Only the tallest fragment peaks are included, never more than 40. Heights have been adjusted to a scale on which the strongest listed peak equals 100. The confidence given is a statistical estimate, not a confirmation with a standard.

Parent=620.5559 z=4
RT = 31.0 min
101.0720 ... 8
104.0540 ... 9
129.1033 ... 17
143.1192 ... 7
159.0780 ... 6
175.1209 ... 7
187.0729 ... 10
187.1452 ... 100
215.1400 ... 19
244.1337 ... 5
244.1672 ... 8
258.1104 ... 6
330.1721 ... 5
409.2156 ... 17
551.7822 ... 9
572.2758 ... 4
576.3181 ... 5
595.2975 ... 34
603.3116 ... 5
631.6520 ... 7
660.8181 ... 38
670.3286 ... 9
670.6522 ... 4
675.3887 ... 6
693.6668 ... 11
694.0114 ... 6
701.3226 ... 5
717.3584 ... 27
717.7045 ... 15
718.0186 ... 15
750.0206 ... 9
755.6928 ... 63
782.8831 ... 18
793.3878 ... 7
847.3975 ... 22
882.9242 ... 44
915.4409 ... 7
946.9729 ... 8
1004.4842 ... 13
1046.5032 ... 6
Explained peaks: 175.1209 -> y1 +R | 409.2156 -> y6 2+ | 551.7822 -> y9 2+ +GID | 595.2975 -> y10 2+ +S | 660.8181 -> y11 2+ +M | 717.3584 -> y12 2+ +L | 782.8831 -> y13 2+ +M | 847.3975 -> y14 2+ +E | 882.9242 -> y15 2+ +A | 946.9729 -> y16 2+ +K | 631.6520 -> y16 3+ | 1004.4842 -> y17 2+ +D | 693.6668 -> y18 3+ +A | 755.6928 -> y20 3+ +DA | 793.3878 -> y21 3+ +L | 215.1400 -> b2 +TL | 330.1721 -> b3 +D | 915.4409 -> b9 | 1046.5032 -> b10 +M | 572.2758 -> y4-NH3 | 701.3226 -> y5-NH3 | 187.1452 -> a2 | 159.0780 -> internal DA-CO | 187.0729 -> internal DA | 258.1104 -> internal DAA | 104.0540 -> imm M
Hits:
  TLDAADKAEMLMSGIDVEERER (very strong)
Modifications: none
Chemical formula: C101H171N29O39S2
Cleavages seen: 15 of 21
Source protein: SufD family Fe-S cluster assembly protein (C3Y92_11280, A0A4P6HNY0)
Protein positions: 24-45
Measured neutral mass: 2478.194 Da
Order not shown by the fragments: G14-D16, V17-E21

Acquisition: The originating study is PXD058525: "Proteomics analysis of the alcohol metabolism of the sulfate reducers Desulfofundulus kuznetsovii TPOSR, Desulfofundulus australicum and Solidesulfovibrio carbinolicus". Sample conditions: material: cells; genotype: wild type; treatment: electron donor: ethanol; dose: 20 mM; medium: sulfate basal medium with cobalt and vitamin B12; time: mid-exponential phase. Proteins were subjected to digestion with trypsin. Peptides were fragmented with HCD and the spectra were recorded on Orbitrap Exploris 480.